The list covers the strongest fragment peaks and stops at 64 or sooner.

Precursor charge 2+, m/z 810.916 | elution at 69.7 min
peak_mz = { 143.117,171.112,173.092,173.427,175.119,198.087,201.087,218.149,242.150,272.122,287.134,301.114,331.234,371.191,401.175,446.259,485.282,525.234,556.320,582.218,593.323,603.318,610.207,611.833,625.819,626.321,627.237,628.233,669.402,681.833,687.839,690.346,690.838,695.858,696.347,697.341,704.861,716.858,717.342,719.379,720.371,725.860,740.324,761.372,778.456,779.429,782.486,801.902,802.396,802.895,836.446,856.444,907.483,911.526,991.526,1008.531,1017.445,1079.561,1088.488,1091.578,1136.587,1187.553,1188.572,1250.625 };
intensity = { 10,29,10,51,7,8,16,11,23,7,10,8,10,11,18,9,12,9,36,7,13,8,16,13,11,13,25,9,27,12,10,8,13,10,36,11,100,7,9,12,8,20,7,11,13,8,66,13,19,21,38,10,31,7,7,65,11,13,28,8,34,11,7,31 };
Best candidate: VAAENGATAGK[Carboxymethyl]FDLAK
How sure: medium
Neutral mass: 1619.817 Da
Matched peaks: y2 +AK at 218.149 | y3 +L at 331.234 | y4 +D at 446.259 | y5 +F at 593.323 | y6 +K[Carboxymethyl] at 779.429 | y7 +G at 836.446 | y8 +A at 907.483 | y9 +T at 1008.531 | y10 +A at 1079.561 | y11 +G at 1136.587 | y12 +N at 1250.625 | y12++ at 625.819 | y13++ +E at 690.346 | y14++ +A at 725.860 | y15++ +A at 761.372 | b2 +VA at 171.112 | b3 +A at 242.150 | b4 +E at 371.191 | y13-NH3++ at 681.833 | y14-H2O++ at 716.858 | y14-NH3++ at 717.342 | b6-NH3 at 525.234 | a2 at 143.117 | precursor-H2O++ at 801.902 | precursor-NH3++ at 802.396 | AT internal at 173.092 | AE internal at 201.087 | AAE internal at 272.122 | ENG internal at 301.114 | y12++ M+1 at 626.321 | precursor-NH3++ M+1 at 802.895

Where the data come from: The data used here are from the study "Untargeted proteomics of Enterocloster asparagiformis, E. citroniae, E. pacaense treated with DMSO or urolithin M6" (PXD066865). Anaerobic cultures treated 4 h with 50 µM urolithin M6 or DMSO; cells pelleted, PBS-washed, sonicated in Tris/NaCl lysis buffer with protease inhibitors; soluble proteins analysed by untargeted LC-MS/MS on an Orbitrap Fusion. Recorded for this sample: material: cell lysate; treatment: vehicle (DMSO); time: 4 h. Enzymatic digestion was performed using trypsin. Spectra from Orbitrap Fusion.